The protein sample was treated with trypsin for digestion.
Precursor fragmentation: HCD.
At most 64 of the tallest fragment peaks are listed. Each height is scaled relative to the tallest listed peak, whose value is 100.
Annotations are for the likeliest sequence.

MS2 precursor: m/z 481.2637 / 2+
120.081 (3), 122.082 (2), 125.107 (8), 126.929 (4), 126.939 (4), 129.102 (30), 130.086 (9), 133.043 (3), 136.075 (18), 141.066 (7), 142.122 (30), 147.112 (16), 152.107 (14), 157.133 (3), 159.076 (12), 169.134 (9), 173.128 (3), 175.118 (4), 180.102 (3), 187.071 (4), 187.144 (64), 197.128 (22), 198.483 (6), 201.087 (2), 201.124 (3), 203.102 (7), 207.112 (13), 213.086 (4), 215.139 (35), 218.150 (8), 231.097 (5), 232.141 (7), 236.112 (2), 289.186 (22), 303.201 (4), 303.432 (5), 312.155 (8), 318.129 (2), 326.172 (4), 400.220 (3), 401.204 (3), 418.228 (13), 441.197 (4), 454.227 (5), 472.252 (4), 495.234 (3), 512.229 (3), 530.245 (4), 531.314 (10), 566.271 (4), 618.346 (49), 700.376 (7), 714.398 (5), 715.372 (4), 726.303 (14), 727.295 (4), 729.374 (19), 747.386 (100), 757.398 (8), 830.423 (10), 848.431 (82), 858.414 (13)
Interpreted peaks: 147.112 -> y1, 218.150 -> y2, 289.186 -> y3, 418.228 -> y4, 531.314 -> y5, 618.346 -> y6, 747.386 -> y7, 848.431 -> y8, 215.139 -> b2, 129.102 -> y1-H2O, 130.086 -> y1-NH3, 201.124 -> y2-NH3, 400.220 -> y4-H2O, 401.204 -> y4-NH3, 729.374 -> y7-H2O, 830.423 -> y8-H2O, 197.128 -> b2-H2O, 326.172 -> b3-H2O, 187.144 -> a2, 472.252 -> parent-H2O²⁺, 201.087 -> int(EA), 203.102 -> int(TE-CO), 213.086 -> int(TE-H2O), 231.097 -> int(TE), 318.129 -> int(TES)
Call: LTESLEAAK
Confidence: 0.99
Mods: none | Chemical formula: C41H72N10O16 | Error: +0.1 ppm | Explained intensity: 67% | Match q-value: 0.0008 | Precursor neutral mass: 960.513 Da | Order taken from the database: none